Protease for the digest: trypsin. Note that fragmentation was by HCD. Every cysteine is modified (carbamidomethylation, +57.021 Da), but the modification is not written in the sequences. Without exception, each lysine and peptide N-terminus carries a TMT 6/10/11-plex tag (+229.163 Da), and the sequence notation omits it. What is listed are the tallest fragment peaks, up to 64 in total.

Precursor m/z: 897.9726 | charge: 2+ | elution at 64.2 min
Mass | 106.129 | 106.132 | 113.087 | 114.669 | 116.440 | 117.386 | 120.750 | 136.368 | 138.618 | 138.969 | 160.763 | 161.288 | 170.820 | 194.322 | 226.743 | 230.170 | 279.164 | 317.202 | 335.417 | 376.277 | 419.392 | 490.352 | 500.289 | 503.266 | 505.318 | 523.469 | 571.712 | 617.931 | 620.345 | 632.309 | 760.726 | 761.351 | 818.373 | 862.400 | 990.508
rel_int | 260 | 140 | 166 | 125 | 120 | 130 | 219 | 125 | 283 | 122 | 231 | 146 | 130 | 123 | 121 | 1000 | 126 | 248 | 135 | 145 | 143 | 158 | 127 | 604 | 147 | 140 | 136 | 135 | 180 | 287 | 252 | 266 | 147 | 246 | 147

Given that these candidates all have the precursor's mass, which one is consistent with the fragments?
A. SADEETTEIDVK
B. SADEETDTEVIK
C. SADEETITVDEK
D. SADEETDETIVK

C, namely SADEETITVDEK. Count of matched b and y ions: 6 for A, 6 for B, 8 for C and 6 for D.

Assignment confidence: near certain, 99%
Fragment matches:
intact tag: 230.170
b3: 503.266
b4: 632.309
b5: 761.351
b1: 317.202
b6: 862.400
y3: 620.345
y2: 505.318
y1: 376.277